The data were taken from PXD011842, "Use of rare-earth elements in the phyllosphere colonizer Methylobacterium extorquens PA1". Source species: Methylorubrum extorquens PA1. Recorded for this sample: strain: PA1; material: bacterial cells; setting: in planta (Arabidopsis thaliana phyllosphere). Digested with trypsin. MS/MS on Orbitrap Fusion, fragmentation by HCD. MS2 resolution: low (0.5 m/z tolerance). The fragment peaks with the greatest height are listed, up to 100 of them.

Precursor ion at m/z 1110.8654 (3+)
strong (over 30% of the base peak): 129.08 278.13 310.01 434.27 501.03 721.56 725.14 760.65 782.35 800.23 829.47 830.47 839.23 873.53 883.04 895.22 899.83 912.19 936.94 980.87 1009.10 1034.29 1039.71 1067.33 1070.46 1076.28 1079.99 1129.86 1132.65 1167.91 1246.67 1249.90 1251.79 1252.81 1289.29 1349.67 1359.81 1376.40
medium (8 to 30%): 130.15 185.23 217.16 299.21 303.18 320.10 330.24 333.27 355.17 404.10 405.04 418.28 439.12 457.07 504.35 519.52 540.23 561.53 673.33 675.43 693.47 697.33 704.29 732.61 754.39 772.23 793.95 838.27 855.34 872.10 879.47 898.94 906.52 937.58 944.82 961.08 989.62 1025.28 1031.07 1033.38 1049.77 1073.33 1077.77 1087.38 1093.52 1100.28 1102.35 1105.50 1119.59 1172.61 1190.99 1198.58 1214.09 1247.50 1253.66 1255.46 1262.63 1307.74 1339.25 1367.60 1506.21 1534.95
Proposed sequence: LANYTQM[Oxidation]GGGVVVFSLDGKGPYDDPNVGEWK as its M+1 isotope
Confidence: medium, 75%
Alternatives: none
Assigned peaks: 299.21 b3, 333.27 y2, 675.43 y18+++, 829.47 y7, 830.47 y7 iso1, 838.27 b7, 839.23 y15++, 895.22 b8 or y16++, 1009.10 b10, 1246.67 y24++, 1376.40 y12